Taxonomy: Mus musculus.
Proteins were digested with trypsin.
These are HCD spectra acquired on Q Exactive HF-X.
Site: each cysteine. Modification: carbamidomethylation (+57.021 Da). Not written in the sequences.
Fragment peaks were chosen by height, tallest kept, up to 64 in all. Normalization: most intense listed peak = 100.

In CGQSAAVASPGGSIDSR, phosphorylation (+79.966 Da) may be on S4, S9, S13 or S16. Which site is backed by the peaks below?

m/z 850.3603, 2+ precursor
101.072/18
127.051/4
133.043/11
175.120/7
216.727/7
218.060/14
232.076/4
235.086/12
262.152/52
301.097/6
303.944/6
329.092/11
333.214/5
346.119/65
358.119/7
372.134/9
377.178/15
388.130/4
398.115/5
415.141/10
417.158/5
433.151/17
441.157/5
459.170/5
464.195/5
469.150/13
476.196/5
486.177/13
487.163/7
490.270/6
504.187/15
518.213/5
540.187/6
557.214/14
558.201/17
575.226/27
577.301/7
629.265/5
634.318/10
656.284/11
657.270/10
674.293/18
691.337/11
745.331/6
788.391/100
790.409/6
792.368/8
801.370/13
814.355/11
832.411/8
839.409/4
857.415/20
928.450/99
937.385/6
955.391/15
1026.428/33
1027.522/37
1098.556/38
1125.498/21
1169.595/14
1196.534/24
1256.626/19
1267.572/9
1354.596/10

Modification at S9 explains y6 at 634.318, y7 at 691.337 and y8 at 788.391; modification at S13 does not. Compatible with b6 at 575.226, y10 at 1026.428 and y12 at 1196.534: S9. Not compatible: S4. S9 fits y2 at 262.152, y3 at 377.178 and y8 at 788.391; the alternative, S16, fails to. Site = S9; peptide = CGQSAAVAS[+79.9663]PGGSIDSR.

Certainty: 99%
Peak labels: 788.391 = y8, 928.450 = y10-H3PO4, 346.119 = b3, 262.152 = y2, 1098.556 = y12-H3PO4, 1027.522 = y11-H3PO4, 1026.428 = y10, 575.226 = b6, 1196.534 = y12, 1125.498 = y11, 857.415 = y9-H3PO4, 1256.626 = y14-H3PO4, 674.293 = b7, 101.072 = Q immonium, 433.151 = b4, 558.201 = b6-NH3, 955.391 = y9, 504.187 = b5, 377.178 = y3, 1169.595 = y13-H3PO4, 218.060 = b2, 557.214 = b6-H2O, 486.177 = b5-H2O, 801.370 = precursor-H3PO4++, 133.043 = a1, 814.355 = b9-H3PO4, 656.284 = b7-H2O, 329.092 = b3-NH3, 691.337 = y7, 657.270 = b7-NH3, 634.318 = y6, 415.141 = b4-H2O, 1354.596 = y14, 1267.572 = y13, 487.163 = b5-NH3, 577.301 = y5, 175.120 = y1, 745.331 = b8, 937.385 = y9-H2O, 476.196 = a5